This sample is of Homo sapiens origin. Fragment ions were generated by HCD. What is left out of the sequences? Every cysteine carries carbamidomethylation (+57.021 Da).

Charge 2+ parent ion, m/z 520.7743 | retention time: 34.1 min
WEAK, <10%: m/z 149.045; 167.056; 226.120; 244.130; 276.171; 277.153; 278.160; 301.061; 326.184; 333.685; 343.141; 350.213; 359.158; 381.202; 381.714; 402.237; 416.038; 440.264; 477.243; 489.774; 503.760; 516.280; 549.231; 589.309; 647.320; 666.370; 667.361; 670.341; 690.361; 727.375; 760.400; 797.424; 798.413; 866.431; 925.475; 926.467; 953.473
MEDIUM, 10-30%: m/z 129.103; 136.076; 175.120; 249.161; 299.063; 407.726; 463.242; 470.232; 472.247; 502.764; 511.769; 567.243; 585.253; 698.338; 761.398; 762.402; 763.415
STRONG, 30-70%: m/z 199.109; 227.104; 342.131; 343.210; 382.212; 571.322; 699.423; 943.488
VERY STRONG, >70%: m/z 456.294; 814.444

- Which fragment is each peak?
  175.120: y1 +R; 343.210: y3 +PA; 456.294: y4 +I; 571.322: y5 +D; 699.423: y6 +K; 350.213: y6 2+; 814.444: y7 +D; 407.726: y7 2+; 943.488: y8 +E; 472.247: y8 2+; 227.104: b2 +PE; 342.131: b3 +D; 585.253: b5 +KD; 698.338: b6 +I; 866.431: b8 +PA; 326.184: y3-NH3; 797.424: y7-NH3; 925.475: y8-H2O; 926.467: y8-NH3; 463.242: y8-H2O 2+; 567.243: b5-H2O; 199.109: a2; 670.341: a6; 511.769: p-H2O 2+; 244.130: internal DK; 359.158: internal DKD

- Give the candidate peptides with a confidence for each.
  - PEDKDIPAR (99%)

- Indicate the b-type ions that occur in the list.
  b2, b3, b5, b6 and b8.